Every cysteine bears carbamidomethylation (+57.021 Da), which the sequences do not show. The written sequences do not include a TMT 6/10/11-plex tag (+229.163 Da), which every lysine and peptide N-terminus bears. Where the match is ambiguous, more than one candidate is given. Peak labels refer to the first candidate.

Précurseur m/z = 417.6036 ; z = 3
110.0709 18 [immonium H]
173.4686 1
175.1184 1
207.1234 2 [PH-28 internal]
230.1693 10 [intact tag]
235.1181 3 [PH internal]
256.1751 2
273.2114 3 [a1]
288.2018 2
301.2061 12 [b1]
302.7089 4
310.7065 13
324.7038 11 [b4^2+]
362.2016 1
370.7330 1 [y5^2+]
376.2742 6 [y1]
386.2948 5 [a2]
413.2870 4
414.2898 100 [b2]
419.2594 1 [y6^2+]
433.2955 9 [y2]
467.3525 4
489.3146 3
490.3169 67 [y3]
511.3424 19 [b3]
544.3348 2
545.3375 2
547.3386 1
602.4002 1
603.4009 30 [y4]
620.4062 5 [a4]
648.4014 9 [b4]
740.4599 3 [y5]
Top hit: ALPHLGGK, 0.99
Formula: C52[13C]8H101N13[15N]2O13
Precursor mass error: -1.8 ppm
Backbone bonds with an ion: 7 of 7
From protein: Delta(24(24(1)))-sterol reductase (CTHT_0066940, G0SGN2)
Protein positions: 220-227
Species: Chaetomium thermophilum
Residues whose order the peaks leave open: none

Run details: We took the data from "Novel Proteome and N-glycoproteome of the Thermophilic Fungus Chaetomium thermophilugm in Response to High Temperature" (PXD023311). The origin of the sample is Thermochaetoides thermophila. Mycelium ground in liquid nitrogen, phenol extraction, trypsin digestion, TMT-10plex labelling, high-pH reversed-phase fractionation; HILIC glycopeptide enrichment with PNGase F deglycosylation; nanoLC-MS/MS data-dependent acquisition on Orbitrap. The sample: strain: CGMCC 3.17990; material: mycelium; medium: CCM medium; time: 3 days growth; temperature: 30, 50 and 55 °C mixed in one TMT set; fraction: 6. The peptides come from proteins digested with trypsin. Instrument: Q Exactive Plus, HCD.